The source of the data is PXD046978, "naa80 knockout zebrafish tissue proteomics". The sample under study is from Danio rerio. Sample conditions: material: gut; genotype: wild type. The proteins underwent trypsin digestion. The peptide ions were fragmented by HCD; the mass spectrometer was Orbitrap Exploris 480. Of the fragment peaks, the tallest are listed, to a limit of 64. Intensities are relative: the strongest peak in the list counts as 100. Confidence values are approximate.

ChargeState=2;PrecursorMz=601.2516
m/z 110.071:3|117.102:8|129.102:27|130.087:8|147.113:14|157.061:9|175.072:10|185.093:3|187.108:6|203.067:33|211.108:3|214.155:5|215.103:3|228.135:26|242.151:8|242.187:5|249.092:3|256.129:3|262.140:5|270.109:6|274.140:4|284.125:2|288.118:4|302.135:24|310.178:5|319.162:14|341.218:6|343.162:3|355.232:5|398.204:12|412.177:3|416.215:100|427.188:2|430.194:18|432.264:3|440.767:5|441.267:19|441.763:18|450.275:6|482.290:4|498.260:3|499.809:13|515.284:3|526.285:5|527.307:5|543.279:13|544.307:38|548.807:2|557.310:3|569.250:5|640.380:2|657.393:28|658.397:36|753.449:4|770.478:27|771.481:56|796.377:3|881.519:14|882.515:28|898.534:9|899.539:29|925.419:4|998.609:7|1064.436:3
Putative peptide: M(ox)EEDEELYK, moderate, 65%
Neutral mass: 1200.489 Da
Matched peaks: 129.102 y1-H2O, 130.087 y1-NH3, 147.113 y1, 249.092 a2, 310.178 y2, 569.250 p-CH4SO++, 796.377 y6, 925.419 y7